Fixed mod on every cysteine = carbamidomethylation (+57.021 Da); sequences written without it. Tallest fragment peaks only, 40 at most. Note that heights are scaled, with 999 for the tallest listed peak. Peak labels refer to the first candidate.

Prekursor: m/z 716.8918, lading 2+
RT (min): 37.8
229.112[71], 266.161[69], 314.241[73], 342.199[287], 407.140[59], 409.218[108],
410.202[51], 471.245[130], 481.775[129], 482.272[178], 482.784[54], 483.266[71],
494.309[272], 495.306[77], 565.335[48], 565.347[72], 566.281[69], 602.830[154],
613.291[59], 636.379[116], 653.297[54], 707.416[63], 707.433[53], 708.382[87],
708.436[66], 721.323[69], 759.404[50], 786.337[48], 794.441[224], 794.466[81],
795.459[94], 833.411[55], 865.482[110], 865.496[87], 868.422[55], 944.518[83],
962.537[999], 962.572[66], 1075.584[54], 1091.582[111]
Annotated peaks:
494.309: y4+
565.347: y5+ +A
636.379: y6+ +A
707.416: y7+ +A
794.441: y8+ +S
865.496: y9+ +A
962.537: y10+ +P
481.775: y10++
1091.582: y11+ +E
602.830: y12++ +L
342.199: b3+ +LDL
471.245: b4+ +E
266.161: y2-H2O+
944.518: y10-H2O+
708.382: parent-NH3++
Sequences that fit:
1. LDLEPASAAAPLHK (prob. 99%)
Molecular formula: C64H105N17O20
Theoretical neutral mass: 1431.7722 Da
Precursor mass error: -2.2 ppm
Backbone bonds with an ion: 9 of 13
Protein's organism: Homo sapiens
Precursor neutral mass: 1431.769 Da
Termini: one end was not made by the enzyme

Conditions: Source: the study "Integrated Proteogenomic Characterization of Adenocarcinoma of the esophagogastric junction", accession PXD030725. Sample: Homo sapiens. Experimental condition: material: esophagogastric junction tissue. Proteolytic enzyme: trypsin. MS used: autoflex.